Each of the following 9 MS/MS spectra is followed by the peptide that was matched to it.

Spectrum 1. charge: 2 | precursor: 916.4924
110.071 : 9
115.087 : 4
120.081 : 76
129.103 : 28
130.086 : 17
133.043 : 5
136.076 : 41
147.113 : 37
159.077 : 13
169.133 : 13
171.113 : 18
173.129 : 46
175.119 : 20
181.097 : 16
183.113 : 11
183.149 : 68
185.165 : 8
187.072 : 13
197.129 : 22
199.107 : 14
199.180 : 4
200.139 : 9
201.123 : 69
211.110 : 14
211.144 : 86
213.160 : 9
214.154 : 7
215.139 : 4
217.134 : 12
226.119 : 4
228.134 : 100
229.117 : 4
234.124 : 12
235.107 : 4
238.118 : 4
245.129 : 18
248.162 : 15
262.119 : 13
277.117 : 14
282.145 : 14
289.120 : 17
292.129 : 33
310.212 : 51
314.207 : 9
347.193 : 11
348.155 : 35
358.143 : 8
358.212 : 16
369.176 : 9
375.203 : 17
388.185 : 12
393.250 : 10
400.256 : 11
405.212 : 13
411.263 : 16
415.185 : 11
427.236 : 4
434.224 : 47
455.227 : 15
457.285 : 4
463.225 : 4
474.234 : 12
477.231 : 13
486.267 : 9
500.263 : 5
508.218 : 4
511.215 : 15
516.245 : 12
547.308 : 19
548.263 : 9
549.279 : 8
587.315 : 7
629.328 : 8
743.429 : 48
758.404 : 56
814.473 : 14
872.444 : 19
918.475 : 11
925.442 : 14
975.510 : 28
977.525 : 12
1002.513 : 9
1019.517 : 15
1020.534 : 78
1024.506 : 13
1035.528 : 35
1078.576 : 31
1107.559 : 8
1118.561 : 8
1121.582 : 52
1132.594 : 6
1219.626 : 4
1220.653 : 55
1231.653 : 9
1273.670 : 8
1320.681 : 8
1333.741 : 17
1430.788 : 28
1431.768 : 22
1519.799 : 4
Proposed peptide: SLLPTTSLFNPLANDTK (confidence 99%)
Identified fragments: 147.113 y1; 248.162 y2; 477.231 y4; 548.263 y5; 758.404 y7; 872.444 y8; 1019.517 y9; 1132.594 y10; 1219.626 y11; 1320.681 y12; 201.123 b2; 314.207 b3; 411.263 b4; 129.103 y1-H2O; 130.086 y1-NH3; 183.113 b2-H2O; 393.250 b4-H2O; 173.129 a2; 375.203 LFN internal; 120.081 immonium F

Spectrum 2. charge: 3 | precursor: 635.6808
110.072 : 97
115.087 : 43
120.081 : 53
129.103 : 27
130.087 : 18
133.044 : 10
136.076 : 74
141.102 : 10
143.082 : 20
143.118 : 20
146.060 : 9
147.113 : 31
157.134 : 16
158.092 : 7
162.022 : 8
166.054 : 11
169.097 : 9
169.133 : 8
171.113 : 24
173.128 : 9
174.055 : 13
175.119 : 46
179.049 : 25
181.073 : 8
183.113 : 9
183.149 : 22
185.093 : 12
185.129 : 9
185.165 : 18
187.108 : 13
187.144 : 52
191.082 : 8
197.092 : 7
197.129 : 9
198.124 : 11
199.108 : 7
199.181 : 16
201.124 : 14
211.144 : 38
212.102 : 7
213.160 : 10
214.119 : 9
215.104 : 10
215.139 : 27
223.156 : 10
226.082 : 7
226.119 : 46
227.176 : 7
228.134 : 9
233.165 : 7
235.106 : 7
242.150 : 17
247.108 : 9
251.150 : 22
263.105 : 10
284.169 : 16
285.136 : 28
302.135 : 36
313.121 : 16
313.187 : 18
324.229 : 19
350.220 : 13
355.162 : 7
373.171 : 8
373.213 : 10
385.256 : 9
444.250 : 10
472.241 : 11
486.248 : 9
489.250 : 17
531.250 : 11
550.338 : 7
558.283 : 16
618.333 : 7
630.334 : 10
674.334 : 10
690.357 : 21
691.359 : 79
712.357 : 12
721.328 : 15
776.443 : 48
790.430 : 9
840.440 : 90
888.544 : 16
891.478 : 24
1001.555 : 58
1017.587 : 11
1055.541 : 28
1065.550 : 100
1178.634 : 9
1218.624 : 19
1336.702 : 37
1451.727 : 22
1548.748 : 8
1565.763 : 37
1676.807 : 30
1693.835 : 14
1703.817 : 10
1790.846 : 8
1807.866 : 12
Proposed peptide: AALGLSDVLPQPM(+15.99)QLAHK (confidence 90%)
Identified fragments: 147.113 y1; 284.169 y2; 840.440 y7; 1065.550 y9; 1178.634 y10; 143.082 b2; 313.187 b4; 129.103 y1-H2O; 130.087 y1-NH3; 776.443 y7-CH4SO; 1001.555 y9-CH4SO; 115.087 a2; 242.150 ALG internal; 302.135 SDV internal; 373.171 GLSD internal; 110.072 immonium H

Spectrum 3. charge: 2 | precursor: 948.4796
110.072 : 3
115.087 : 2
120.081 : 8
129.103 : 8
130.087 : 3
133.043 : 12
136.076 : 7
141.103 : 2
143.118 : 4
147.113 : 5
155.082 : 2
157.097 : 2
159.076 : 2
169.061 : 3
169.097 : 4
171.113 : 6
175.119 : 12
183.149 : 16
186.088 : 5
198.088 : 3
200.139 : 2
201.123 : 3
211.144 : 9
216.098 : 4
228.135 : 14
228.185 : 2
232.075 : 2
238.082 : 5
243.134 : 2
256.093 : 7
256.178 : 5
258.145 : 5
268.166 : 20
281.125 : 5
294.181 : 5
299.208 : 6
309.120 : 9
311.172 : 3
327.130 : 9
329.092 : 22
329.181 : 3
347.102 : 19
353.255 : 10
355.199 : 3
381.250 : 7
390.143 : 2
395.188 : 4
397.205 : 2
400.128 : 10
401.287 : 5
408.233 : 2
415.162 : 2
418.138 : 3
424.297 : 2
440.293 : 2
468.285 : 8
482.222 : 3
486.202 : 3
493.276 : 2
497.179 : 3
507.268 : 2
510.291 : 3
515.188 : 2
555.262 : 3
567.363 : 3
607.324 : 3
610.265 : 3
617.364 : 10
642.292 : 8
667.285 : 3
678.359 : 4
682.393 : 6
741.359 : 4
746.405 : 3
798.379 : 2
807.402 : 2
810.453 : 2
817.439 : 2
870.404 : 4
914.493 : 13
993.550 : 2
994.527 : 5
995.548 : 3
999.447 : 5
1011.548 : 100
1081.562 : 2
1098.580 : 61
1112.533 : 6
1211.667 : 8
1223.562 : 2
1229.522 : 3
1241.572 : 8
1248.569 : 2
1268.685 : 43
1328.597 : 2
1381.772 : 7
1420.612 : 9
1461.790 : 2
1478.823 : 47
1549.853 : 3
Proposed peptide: EGC(+57.02)APLGLSPPAESELLR (confidence 99%)
Identified fragments: 175.119 y1; 401.287 y3; 617.364 y5; 746.405 y6; 817.439 y7; 914.493 y8; 1011.548 y9; 1098.580 y10; 1211.667 y11; 1268.685 y12; 1381.772 y13; 1478.823 y14; 1549.853 y15; 347.102 b3; 418.138 b4; 515.188 b5; 798.379 b8; 994.527 y9-NH3; 1081.562 y10-NH3; 1461.790 y14-NH3; 169.061 b2-H2O; 329.092 b3-H2O; 400.128 b4-H2O; 497.179 b5-H2O; 610.265 b6-H2O; 667.285 b7-H2O; 159.076 a2; 390.143 a4; 141.103 AP-CO internal; 143.118 LG-CO internal; 169.097 AP internal; 171.113 LG internal; 183.149 PL-CO internal; 201.123 LS internal; 211.144 PL internal; 232.075 C(+57.02)A internal; 243.134 EL internal; 258.145 GLS internal; 268.166 PLG internal; 355.199 GLSP internal; 381.250 PLGL internal; 468.285 PLGLS internal; 482.222 PPAES internal; 133.043 immonium C(cam)

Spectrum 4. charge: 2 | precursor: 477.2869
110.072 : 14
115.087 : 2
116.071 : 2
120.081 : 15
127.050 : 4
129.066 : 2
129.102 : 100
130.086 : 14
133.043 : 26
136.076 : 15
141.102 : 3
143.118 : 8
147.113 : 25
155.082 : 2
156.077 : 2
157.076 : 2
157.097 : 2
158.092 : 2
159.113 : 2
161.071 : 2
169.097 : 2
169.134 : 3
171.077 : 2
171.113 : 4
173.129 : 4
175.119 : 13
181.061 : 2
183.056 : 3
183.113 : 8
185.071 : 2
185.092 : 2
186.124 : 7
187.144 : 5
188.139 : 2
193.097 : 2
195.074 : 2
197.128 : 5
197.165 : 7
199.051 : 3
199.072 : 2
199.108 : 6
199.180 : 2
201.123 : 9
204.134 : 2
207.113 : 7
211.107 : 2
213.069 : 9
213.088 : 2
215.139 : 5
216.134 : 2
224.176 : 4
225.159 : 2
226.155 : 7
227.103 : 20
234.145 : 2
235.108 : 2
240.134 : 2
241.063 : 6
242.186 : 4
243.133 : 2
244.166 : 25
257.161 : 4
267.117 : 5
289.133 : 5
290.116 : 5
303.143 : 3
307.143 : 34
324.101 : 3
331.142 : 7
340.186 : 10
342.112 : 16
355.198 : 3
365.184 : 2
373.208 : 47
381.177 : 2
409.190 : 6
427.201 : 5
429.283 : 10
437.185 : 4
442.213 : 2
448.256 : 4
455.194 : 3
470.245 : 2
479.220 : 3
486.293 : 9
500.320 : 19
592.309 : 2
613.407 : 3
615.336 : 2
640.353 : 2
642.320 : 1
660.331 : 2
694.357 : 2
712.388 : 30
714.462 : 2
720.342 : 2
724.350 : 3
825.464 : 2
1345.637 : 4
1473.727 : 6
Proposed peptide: KLPEIPEK (confidence 99%)
Identified fragments: 147.113 y1; 373.208 y3; 486.293 y4; 615.336 y5; 712.388 y6; 825.464 y7; 242.186 b2; 129.102 y1-H2O; 130.086 y1-NH3; 355.198 y3-H2O; 224.176 b2-H2O; 225.159 b2-NH3

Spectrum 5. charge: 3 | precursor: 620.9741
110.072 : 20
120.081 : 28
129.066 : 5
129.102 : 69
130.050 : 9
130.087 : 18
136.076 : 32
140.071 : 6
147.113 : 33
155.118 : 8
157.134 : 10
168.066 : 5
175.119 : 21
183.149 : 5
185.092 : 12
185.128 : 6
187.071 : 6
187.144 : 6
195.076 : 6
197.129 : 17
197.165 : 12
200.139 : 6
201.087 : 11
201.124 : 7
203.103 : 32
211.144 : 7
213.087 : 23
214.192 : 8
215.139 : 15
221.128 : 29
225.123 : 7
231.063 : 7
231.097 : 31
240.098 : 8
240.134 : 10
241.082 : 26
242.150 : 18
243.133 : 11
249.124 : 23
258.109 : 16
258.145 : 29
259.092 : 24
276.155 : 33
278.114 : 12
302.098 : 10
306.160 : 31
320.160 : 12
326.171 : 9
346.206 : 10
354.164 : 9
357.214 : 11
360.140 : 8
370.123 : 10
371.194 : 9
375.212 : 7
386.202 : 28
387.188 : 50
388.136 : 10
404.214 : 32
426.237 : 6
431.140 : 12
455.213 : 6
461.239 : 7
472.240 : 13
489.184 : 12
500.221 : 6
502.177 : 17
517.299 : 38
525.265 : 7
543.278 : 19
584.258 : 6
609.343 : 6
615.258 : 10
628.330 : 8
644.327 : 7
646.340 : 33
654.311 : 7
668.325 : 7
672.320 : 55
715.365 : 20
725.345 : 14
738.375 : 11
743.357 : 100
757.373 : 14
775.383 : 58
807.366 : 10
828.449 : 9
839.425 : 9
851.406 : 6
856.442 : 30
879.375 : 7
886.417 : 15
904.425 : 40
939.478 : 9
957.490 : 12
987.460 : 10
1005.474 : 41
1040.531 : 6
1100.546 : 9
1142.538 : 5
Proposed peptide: KIDDAEALTEEEIQEK (confidence 99%)
Identified fragments: 147.113 y1; 276.155 y2; 404.214 y3; 517.299 y4; 646.340 y5; 775.383 y6; 904.425 y7; 1005.474 y8; 357.214 b3; 472.240 b4; 543.278 b5; 672.320 b6; 743.357 b7; 856.442 b8; 957.490 b9; 129.102 y1-H2O; 130.087 y1-NH3; 258.145 y2-H2O; 386.202 y3-H2O; 387.188 y3-NH3; 628.330 y5-H2O; 757.373 y6-H2O; 886.417 y7-H2O; 987.460 y8-H2O; 1100.546 y9-H2O; 455.213 b4-NH3; 525.265 b5-H2O; 654.311 b6-H2O; 725.345 b7-H2O; 939.478 b9-H2O; 214.192 a2; 644.327 a6; 715.365 a7; 828.449 a8; 157.134 AL-CO internal; 185.128 AL internal; 187.071 DA internal; 187.144 LT-CO internal; 197.129 LT-H2O internal; 201.087 AE internal; 203.103 TE-CO internal; 213.087 TE-H2O internal; 215.139 LT internal; 225.123 EI-H2O internal; 231.063 DD internal; 231.097 TE internal; 240.098 QE-H2O internal; 241.082 EE-H2O internal; 242.150 IQ internal; 243.133 EI internal; 258.109 QE internal; 259.092 EE internal; 302.098 DDA internal; 360.140 TEE internal; 370.123 EEE-H2O internal; 371.194 EIQ internal; 388.136 EEE internal; 431.140 DDAE internal; 489.184 TEEE internal

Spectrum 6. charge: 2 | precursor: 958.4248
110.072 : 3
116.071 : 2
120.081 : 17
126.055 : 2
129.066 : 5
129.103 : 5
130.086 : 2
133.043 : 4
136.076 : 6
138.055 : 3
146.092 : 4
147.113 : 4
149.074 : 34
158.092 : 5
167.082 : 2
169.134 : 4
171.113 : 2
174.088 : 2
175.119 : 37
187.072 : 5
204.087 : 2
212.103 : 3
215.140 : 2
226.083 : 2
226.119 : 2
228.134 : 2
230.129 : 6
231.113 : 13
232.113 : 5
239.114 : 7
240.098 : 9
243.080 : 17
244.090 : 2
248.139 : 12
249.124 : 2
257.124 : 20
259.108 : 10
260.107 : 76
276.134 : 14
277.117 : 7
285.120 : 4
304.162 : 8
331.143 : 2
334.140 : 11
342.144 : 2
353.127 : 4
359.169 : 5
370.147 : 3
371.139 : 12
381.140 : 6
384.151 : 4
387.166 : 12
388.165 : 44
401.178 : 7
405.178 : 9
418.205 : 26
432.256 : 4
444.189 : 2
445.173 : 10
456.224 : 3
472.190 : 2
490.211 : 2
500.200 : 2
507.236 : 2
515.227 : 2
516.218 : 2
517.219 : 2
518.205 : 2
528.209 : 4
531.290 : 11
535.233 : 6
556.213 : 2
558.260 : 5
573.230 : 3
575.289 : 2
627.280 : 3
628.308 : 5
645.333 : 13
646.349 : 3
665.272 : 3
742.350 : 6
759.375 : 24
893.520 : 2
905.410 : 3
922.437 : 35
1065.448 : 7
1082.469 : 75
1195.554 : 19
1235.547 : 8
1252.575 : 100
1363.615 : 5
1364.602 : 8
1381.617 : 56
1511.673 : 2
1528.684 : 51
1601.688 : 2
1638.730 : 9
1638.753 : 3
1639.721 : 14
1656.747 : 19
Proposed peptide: MQQFEGLC(+57.02)YNNINER (confidence 99%)
Identified fragments: 175.119 y1; 304.162 y2; 418.205 y3; 531.290 y4; 645.333 y5; 759.375 y6; 922.437 y7; 1082.469 y8; 1195.554 y9; 1252.575 y10; 1381.617 y11; 1528.684 y12; 1656.747 y13; 260.107 b2; 388.165 b3; 535.233 b4; 158.092 y1-NH3; 401.178 y3-NH3; 628.308 y5-NH3; 742.350 y6-NH3; 905.410 y7-NH3; 1065.448 y8-NH3; 1235.547 y10-NH3; 1363.615 y11-H2O; 1364.602 y11-NH3; 1511.673 y12-NH3; 1638.730 y13-H2O; 1639.721 y13-NH3; 243.080 b2-NH3; 371.139 b3-NH3; 517.219 b4-H2O; 518.205 b4-NH3; 232.113 a2; 507.236 a4; 171.113 GL internal; 187.072 EG internal; 228.134 NI internal; 248.139 QF-CO internal; 249.124 FE-CO internal; 257.124 QQ internal; 259.108 FE-H2O internal; 276.134 QF internal; 277.117 FE internal; 331.143 GLC(+57.02) internal; 334.140 FEG internal; 387.166 QFE-H2O internal; 405.178 QFE internal; 456.224 NNIN internal; 120.081 immonium F; 133.043 immonium C(cam); 136.076 immonium Y

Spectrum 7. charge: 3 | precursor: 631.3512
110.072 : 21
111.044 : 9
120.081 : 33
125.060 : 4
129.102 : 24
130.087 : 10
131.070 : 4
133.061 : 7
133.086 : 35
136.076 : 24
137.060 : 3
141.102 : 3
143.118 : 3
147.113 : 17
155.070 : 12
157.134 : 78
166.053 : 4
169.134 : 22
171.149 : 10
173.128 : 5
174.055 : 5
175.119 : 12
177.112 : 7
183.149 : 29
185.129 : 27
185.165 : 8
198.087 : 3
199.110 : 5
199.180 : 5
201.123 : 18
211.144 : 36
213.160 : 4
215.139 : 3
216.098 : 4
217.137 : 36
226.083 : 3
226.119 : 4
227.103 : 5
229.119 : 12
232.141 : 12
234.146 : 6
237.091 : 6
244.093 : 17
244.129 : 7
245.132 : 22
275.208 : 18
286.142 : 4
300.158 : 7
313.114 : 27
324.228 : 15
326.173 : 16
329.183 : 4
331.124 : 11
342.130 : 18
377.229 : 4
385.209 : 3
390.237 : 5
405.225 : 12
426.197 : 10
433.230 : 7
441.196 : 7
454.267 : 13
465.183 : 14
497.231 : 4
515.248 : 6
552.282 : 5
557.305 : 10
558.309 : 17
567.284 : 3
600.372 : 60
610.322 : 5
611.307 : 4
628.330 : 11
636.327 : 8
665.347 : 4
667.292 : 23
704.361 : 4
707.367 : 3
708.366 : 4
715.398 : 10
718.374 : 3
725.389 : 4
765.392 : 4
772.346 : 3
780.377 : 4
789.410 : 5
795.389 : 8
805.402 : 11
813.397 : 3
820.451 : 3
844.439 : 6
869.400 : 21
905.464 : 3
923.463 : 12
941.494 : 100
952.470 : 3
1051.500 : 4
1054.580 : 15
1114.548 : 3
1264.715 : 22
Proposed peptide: ALDQSLPIIPEDPLDKK (confidence 99%)
Identified fragments: 147.113 y1; 275.208 y2; 390.237 y3; 600.372 y5; 715.398 y6; 844.439 y7; 941.494 y8; 1054.580 y9; 1264.715 y11; 185.129 b2; 300.158 b3; 515.248 b5; 628.330 b6; 725.389 b7; 129.102 y1-H2O; 130.087 y1-NH3; 497.231 b5-H2O; 610.322 b6-H2O; 611.307 b6-NH3; 707.367 b7-H2O; 820.451 b8-H2O; 157.134 a2; 313.114 DQS-H2O internal; 324.228 LPI internal; 326.173 DPL internal; 329.183 QSL internal; 331.124 DQS internal; 342.130 PED internal; 441.196 DPLD internal; 454.267 PLDK internal; 665.347 PIIPED internal; 667.292 PEDPLD internal

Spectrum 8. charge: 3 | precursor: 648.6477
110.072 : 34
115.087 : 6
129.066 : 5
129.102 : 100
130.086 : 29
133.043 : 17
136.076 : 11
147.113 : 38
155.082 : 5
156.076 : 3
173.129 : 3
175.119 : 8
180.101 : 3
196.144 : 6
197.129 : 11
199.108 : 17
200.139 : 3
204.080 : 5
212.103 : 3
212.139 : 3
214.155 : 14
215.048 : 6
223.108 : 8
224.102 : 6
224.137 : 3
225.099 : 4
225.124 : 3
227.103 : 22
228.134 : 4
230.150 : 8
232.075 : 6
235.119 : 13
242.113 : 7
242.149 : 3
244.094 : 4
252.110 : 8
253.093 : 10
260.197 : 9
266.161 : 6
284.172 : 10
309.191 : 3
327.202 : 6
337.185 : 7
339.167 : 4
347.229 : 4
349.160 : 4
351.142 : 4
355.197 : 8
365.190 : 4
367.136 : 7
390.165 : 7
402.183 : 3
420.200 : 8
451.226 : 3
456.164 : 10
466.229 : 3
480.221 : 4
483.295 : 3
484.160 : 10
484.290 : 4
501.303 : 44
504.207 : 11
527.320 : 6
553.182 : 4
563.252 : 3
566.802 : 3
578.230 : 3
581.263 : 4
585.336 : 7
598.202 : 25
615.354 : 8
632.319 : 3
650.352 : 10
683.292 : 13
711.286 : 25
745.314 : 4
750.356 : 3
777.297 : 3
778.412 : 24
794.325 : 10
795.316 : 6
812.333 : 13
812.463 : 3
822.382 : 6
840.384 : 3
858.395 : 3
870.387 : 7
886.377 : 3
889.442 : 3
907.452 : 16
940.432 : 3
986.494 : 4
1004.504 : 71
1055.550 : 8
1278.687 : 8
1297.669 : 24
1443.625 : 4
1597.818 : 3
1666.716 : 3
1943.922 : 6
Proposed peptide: AC(+57.02)DHNLTKPEYNPGSIK (confidence 99%)
Identified fragments: 147.113 y1; 260.197 y2; 347.229 y3; 501.303 y5; 778.412 y7; 907.452 y8; 1004.504 y9; 566.802 y10^2; 1597.818 y14; 232.075 b2; 484.160 b4; 598.202 b5; 711.286 b6; 812.333 b7; 940.432 b8; 1443.625 b12; 129.102 y1-H2O; 130.086 y1-NH3; 483.295 y5-H2O; 242.149 y5-H2O^2; 889.442 y8-H2O; 986.494 y9-H2O; 794.325 b7-H2O; 795.316 b7-NH3; 1666.716 b15-H2O; 204.080 a2; 456.164 a4; 683.292 a6; 1943.922 parent; 155.082 PG internal; 199.108 PE-CO internal; 200.139 NL-CO internal; 212.103 NP internal; 212.139 TK-H2O internal; 224.102 PGS-H2O internal; 225.099 DH-CO internal; 227.103 PE internal; 228.134 NL internal; 230.150 TK internal; 242.113 PGS internal; 252.110 HN internal; 253.093 DH internal; 309.191 TKP-H2O internal; 327.202 TKP internal; 337.185 KPE-H2O internal; 355.197 KPE internal; 365.190 HNL internal; 367.136 DHN internal; 390.165 PEY internal; 480.221 DHNL internal; 504.207 PEYN internal; 110.072 immonium H; 133.043 immonium C(cam); 136.076 immonium Y

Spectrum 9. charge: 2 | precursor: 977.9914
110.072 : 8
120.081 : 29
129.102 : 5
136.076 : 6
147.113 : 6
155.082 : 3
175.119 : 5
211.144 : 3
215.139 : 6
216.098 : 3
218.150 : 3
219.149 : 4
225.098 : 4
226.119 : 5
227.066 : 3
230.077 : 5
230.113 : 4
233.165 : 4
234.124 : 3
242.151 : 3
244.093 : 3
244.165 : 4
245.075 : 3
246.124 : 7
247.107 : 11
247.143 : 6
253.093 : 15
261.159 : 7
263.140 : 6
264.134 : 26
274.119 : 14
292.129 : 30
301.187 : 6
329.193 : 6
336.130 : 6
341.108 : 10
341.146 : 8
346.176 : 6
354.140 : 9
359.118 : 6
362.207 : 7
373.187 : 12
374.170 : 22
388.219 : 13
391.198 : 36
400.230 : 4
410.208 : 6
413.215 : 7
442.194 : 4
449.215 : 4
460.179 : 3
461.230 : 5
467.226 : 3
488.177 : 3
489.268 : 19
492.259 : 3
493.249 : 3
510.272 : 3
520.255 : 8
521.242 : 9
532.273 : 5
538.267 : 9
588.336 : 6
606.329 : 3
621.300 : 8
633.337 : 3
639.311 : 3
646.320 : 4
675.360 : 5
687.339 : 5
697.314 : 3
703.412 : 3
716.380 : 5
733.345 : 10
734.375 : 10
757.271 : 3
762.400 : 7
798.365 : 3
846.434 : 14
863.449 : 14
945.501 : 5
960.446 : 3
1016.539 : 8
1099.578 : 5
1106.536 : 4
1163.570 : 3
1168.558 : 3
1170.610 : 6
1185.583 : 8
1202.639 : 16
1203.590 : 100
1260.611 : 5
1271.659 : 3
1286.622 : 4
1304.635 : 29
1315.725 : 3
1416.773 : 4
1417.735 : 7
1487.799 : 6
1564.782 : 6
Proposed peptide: QYVFLTPQDTSSVTSGPK (confidence 99%)
Identified fragments: 147.113 y1; 244.165 y2; 301.187 y3; 388.219 y4; 489.268 y5; 588.336 y6; 762.400 y8; 863.449 y9; 1106.536 y11; 1203.590 y12; 1304.635 y13; 1564.782 y15; 292.129 b2; 391.198 b3; 538.267 b4; 129.102 y1-H2O; 1185.583 y12-H2O; 1286.622 y13-H2O; 274.119 b2-H2O; 373.187 b3-H2O; 374.170 b3-NH3; 520.255 b4-H2O; 521.242 b4-NH3; 633.337 b5-H2O; 264.134 a2; 510.272 a4; 155.082 GP internal; 215.139 LT internal; 216.098 QD-CO internal; 219.149 VF-CO internal; 226.119 PQ internal; 233.165 FL-CO internal; 244.093 QD internal; 247.143 VF internal; 261.159 FL internal; 263.140 YV internal; 341.146 PQD internal; 362.207 FLT internal; 410.208 YVF internal; 442.194 TPQD internal; 120.081 immonium F; 136.076 immonium Y

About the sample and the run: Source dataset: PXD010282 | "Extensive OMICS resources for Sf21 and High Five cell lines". Species in the dataset: Spodoptera frugiperda and Trichoplusia ni. The peptides result from digestion with trypsin. Multiply charged fragments may be listed at their singly charged m/z, since the data were charge-deconvoluted.